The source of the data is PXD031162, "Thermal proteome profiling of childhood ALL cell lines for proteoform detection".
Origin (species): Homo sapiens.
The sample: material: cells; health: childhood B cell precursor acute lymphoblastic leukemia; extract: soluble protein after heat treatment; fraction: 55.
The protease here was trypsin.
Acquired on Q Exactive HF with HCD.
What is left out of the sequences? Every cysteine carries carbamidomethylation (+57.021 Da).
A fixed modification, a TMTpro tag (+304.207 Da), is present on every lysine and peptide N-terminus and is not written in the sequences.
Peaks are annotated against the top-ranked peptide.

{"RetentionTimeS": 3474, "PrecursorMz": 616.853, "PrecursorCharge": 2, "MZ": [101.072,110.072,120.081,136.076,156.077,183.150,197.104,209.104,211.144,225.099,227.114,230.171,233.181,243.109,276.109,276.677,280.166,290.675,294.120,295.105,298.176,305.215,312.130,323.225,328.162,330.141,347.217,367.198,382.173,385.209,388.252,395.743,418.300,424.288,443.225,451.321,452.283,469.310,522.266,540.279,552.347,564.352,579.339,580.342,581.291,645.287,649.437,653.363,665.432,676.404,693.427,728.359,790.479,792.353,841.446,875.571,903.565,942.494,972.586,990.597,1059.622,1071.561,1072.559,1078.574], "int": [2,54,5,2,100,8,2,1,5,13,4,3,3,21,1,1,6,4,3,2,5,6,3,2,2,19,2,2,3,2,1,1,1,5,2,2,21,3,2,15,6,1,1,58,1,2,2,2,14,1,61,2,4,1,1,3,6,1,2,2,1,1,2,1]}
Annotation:
  156.077 y(1) +H
  243.109 y(2) +S
  330.141 y(3) +S
  443.225 y(4) +I
  540.279 y(5) +P
  653.363 y(6) +L
  452.283 b(1) +F
  580.342 b(2) +Q
  693.427 b(3) +L
  790.479 b(4) +P
  903.565 b(5) +I
  990.597 b(6) +S
  225.099 y(2)-H2O
  312.130 y(3)-H2O
  522.266 y(5)-H2O
  676.404 b(3)-NH3
  972.586 b(6)-H2O
  1059.622 b(7)-H2O
  424.288 a(1)
  552.347 a(2)
  665.432 a(3)
  875.571 a(5)
  183.150 internal-LP-CO
  211.144 internal-LP
  280.166 internal-PIS-H2O
  298.176 internal-PIS
  385.209 internal-PISS
  101.072 imm. Q
  110.072 imm. H
  120.081 imm. F
  305.215 cleaved tag
Suggested sequence: FQLPISSH
ID confidence: 99%
Close rivals: -
Modified residues: only the fixed ones
Chemical formula: C51[13C]7H90N12[15N]2O15
Theoretical neutral mass: 1231.6886 Da
Source protein: Phosphoinositide 3-kinase regulatory subunit 4 (PIK3R4, Q99570)
Species: Homo sapiens
Specificity: one end was not made by the enzyme
Order taken from the database: none